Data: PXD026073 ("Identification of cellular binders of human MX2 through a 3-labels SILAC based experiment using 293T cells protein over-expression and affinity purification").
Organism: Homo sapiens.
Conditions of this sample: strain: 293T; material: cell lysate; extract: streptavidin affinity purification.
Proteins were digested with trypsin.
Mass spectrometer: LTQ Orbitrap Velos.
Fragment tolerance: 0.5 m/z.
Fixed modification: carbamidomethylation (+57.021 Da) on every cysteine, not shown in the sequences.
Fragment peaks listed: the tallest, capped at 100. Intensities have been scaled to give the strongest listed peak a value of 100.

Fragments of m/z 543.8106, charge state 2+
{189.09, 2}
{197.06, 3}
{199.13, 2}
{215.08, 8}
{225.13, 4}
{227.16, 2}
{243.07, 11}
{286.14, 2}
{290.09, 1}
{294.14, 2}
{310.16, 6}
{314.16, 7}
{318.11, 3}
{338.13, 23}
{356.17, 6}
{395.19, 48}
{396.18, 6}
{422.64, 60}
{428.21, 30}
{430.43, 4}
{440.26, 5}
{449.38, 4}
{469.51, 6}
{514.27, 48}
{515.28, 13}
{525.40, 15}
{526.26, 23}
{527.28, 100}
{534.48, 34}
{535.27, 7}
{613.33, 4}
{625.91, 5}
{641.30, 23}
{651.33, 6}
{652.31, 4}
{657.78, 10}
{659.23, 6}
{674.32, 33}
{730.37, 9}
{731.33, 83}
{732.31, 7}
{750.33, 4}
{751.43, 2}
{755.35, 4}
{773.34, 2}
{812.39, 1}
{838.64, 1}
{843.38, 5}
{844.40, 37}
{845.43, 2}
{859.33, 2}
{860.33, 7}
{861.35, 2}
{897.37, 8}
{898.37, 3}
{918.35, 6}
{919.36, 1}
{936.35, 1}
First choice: ELLGFVNYK[Label:2H(4)]
Conf.: very strong
Mods: a SILAC label on K9
Chemical formula: C52H75[2H]4N11O14
Calculated monoisotopic mass: 1085.6059 Da
Error: +0.7 ppm
Share of listed intensity explained: 71%
Source protein: Interferon-induced GTP-binding protein Mx2 (MX2, P20592)
Taxon: Homo sapiens
Neutral mass: 1085.607 Da
Order not shown by the fragments: E1-L2, Y8-K9
Identified fragments: a(2) = 215.08, b(2)-H2O = 225.13, b(2) = 243.07, y(2) = 314.16, b(3)-H2O = 338.13, b(3) = 356.17, b(4)-H2O = 395.19, b(4)-H2O isotope = 396.18, y(7)++ = 422.64, y(3) = 428.21, y(4) = 527.28, precursor-H2O++ = 534.48, b(6)-H2O = 641.30, b(6) = 659.23, y(5) = 674.32, y(6) = 731.33, y(6) isotope = 732.31, b(7)-H2O = 755.35, b(7) = 773.34, y(7) = 844.40, y(7) isotope = 845.43, b(8)-H2O = 918.35